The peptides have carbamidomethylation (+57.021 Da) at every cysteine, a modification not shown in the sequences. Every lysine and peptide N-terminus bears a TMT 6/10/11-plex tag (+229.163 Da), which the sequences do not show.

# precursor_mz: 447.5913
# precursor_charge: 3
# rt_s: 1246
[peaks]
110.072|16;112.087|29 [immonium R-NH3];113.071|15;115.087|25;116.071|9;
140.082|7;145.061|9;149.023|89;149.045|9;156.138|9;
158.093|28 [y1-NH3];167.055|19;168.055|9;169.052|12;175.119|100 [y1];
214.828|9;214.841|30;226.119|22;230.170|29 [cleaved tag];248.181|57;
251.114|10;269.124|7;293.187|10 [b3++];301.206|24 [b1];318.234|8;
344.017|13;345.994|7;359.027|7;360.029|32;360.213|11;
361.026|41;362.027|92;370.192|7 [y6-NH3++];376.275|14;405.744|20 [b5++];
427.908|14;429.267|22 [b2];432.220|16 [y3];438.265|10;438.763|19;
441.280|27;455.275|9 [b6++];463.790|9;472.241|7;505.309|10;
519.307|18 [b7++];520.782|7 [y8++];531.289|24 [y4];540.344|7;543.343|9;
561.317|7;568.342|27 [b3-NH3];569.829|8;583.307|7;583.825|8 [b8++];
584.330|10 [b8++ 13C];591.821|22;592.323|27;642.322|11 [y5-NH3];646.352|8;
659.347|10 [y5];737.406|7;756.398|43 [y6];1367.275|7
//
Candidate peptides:
1. AQRPQVQER [99%]
Elemental formula: C53[13C]4H98N19[15N]O17
Calculated monoisotopic mass: 1339.7523 Da
Explained intensity: 36%
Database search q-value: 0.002
Stretches of unproven order: none

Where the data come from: The sample was digested using trypsin.